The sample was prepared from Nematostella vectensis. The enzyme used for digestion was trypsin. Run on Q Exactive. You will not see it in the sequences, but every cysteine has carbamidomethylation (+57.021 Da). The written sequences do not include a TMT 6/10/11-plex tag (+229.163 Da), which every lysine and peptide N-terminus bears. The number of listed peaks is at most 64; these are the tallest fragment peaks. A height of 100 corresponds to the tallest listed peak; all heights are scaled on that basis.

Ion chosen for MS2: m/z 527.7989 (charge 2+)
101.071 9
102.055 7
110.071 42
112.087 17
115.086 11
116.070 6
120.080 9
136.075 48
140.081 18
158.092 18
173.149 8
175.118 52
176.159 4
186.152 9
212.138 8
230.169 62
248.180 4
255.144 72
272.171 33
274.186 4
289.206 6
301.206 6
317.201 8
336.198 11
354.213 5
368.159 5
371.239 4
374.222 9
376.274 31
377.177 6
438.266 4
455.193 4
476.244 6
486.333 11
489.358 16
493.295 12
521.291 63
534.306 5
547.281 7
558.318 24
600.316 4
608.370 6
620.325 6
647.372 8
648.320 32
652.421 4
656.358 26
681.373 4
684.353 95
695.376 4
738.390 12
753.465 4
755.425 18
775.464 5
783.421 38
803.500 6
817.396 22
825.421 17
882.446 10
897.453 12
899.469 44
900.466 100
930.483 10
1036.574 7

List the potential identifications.
SGFYVPR [near certain]

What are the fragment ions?
immonium R-NH3 112.087, immonium F 120.080, immonium Y 136.075, y1-NH3 158.092, y1 175.118, whole tag 230.169, y2-NH3 255.144, y2 272.171, a1 289.206, b1 317.201, y3-NH3 354.213, int. GFY 368.159, y3 371.239, b2 374.222, a3 493.295, b3 521.291, y4 534.306, a4 656.358, y5 681.373, b4 684.353, y6 738.390, a5 755.425, b5 783.421